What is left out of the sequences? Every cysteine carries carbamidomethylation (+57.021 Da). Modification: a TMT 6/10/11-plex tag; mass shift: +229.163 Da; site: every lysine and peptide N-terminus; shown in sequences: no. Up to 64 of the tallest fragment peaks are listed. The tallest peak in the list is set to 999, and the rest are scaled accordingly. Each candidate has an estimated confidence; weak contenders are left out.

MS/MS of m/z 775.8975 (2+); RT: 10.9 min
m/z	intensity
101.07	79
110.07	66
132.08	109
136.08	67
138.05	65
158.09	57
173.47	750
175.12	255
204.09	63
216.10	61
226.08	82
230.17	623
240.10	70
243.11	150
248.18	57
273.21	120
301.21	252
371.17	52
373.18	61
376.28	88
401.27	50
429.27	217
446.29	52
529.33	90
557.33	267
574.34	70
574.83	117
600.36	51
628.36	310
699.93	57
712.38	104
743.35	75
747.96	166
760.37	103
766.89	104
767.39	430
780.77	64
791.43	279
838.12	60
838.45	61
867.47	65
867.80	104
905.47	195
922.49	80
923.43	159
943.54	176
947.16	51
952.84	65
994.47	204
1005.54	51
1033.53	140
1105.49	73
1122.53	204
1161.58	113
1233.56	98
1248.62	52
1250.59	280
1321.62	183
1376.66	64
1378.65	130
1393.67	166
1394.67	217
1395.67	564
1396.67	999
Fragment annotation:
175.12 y1
760.37 y6
923.43 y7
994.47 y8
1122.53 y9
1250.59 y10
301.21 b1
429.27 b2
557.33 b3
628.36 b4
791.43 b5
905.47 b6
1033.53 b7
1161.58 b8
1248.62 b9
1376.66 b10
158.09 y1-NH3
373.18 y3-NH3
1105.49 y9-NH3
1233.56 y10-NH3
273.21 a1
401.27 a2
529.33 a3
600.36 a4
1005.54 a7
766.89 parent-H2O++
767.39 parent-NH3++
216.10 internal QS
243.11 internal NQ
371.17 internal NQQ
101.07 imm Q
136.08 imm Y
230.17 cleaved tag
Rank 1: AQQAYNQQSQR
P(correct): 99%
PTMs: only the fixed ones | Calculated mass: 1549.7800 Da | Precursor mass error: +0.3 ppm | Intensity explained: 52% | Bonds covered: 10 of 10 | Neutral mass: 1549.780 Da | Specificity: one end was not made by the enzyme

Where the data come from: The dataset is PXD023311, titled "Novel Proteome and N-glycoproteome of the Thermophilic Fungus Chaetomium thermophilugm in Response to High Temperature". The sample was obtained from Thermochaetoides thermophila. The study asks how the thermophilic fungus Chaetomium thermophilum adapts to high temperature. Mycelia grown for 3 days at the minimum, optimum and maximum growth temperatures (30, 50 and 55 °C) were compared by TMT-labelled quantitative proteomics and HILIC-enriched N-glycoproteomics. Sample details: strain: CGMCC 3.17990; material: mycelium; medium: CCM medium; time: 3 days growth; temperature: 30, 50 and 55 °C mixed in one TMT set; fraction: 4. Protease used: trypsin. Instrument: Q Exactive Plus; fragmentation: HCD.